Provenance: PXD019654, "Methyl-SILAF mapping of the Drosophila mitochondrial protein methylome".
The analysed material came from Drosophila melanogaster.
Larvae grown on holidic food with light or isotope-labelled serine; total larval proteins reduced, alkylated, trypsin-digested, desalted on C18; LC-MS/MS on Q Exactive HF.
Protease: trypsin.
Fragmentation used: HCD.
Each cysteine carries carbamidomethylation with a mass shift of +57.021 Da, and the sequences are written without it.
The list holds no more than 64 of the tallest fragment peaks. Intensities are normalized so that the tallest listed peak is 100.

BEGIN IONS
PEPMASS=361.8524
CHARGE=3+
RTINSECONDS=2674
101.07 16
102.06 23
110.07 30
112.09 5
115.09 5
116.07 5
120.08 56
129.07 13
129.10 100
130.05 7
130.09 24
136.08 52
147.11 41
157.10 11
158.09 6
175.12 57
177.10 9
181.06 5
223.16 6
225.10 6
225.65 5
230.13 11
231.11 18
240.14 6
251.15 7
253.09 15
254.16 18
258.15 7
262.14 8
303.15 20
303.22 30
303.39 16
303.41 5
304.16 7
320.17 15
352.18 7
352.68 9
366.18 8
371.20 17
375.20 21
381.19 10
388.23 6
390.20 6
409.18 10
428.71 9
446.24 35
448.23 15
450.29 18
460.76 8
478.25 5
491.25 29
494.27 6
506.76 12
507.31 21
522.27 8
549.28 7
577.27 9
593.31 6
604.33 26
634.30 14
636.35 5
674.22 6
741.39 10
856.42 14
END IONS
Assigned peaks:
y1 +K: 147.11
y3 +NE: 390.20
y4 +T: 491.25
y5 +I: 604.33
y6 +H: 741.39
y6++: 371.20
y7 +D: 856.42
y7++: 428.71
y8++ +V: 478.25
y9++ +G: 506.76
b2 +AG: 129.07
b6: 593.31
y1-H2O: 129.10
y1-NH3: 130.09
y2-H2O: 258.15
a2: 101.07
internal-DHI: 366.18
internal-GVDH: 409.18
immonium E: 102.06
immonium H: 110.07
Top candidate: AGVDHITNEK
Match probability: 99%
Modifications: none
Mass error: -0.2 ppm
Share of listed intensity explained: 40%
Bonds covered: 8 of 9
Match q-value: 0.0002
Measured neutral mass: 1082.535 Da
Stretches of unproven order: N8-E9